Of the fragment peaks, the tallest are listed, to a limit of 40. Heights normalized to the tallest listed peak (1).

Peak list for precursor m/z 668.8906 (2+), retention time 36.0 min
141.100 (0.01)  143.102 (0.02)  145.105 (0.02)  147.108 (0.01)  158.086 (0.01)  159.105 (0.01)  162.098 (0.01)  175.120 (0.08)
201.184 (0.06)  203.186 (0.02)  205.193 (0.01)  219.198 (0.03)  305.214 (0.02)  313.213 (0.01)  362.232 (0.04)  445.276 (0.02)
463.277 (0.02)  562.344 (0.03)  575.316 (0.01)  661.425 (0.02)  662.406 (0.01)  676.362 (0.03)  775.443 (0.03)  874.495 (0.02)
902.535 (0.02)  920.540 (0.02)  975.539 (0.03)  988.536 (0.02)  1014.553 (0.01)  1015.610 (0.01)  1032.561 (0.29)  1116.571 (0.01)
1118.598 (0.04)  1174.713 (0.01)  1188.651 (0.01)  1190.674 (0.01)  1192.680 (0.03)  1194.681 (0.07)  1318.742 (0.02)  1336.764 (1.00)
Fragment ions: y1 +R = 175.120, y5 = 575.316, y6 +T = 676.362, y7 +V = 775.443, y8 +V = 874.495, y9 +T = 975.539, b1 +[+304.2054]-G = 362.232, b2 +T = 463.277, b3 +V = 562.344, b4 +V = 661.425, b7 +TGT = 920.540, b2-H2O = 445.276, b7-H2O = 902.535, b8-H2O = 1015.610, tag ion = 305.214
Candidates, best first:
1. [+304.2054]-GTVVTGTLER (confident, 99%)
Modified residues: an iTRAQ 8-plex tag on the N-terminus | Calculated mass: 1335.7665 Da | Error: +0.1 ppm | Cleavages seen: 7 of 9 | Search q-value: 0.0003 | From protein: Elongation factor Tu, mitochondrial (TUFM, P49411)

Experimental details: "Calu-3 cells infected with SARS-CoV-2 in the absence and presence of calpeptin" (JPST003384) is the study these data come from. The sample was prepared from Homo sapiens. The sample: strain: Calu-3; material: cells. Protease: trypsin. Recorded on TripleTOF 5600.